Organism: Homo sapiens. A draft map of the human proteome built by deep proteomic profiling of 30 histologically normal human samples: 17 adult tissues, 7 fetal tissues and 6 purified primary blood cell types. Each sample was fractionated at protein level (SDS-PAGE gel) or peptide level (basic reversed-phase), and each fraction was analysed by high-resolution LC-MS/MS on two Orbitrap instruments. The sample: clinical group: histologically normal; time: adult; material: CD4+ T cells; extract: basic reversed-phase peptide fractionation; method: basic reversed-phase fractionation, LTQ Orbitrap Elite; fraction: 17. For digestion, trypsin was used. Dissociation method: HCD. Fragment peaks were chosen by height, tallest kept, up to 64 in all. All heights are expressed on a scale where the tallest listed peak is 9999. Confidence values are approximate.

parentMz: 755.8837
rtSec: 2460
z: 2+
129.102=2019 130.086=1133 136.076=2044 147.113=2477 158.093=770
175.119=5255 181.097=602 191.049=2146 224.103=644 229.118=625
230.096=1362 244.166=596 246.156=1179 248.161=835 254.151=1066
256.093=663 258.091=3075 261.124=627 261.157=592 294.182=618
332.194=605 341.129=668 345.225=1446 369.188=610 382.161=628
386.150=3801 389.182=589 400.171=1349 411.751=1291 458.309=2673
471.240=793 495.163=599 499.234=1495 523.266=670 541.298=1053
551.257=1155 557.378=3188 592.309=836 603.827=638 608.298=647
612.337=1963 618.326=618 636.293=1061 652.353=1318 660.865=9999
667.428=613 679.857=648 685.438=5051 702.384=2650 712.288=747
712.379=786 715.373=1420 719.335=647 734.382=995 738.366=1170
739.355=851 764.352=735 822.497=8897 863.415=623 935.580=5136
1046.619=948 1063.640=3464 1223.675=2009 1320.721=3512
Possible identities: {"(+43.01)-M(+15.99)PC(+57.02)QLHQVIVAR": 0.99}
Chemical formula: C63H107N21O18S2
Calculated monoisotopic mass: 1509.7544 Da
Protein: Calpain-2 catalytic subunit (CAPN2, P17655)
Protein positions: 638-649
Peak labels: 660.87 (y11++) | 822.50 (y7) | 175.12 (y1) | 935.58 (y8) | 685.44 (y6) | 386.15 (internal PC(+57.02)Q) | 1320.72 (y11) | 1063.64 (y9) | 557.38 (y5) | 258.09 (internal PC(+57.02)) | 458.31 (y4) | 191.05 (b1) | 1223.68 (y10) | 612.34 (y10++) | 499.23 (internal PC(+57.02)QL) | 345.23 (y3) | 230.10 (internal PC(+57.02)-CO) | 652.35 (y11-NH3++) | 411.75 (y7++) | 246.16 (y2) | 636.29 (internal PC(+57.02)QLH) | 1046.62 (y9-NH3) | 158.09 (y1-NH3) | 764.35 (internal PC(+57.02)QLHQ) | 224.10 (b2-CH4SO) | 603.83 (y10-NH3++)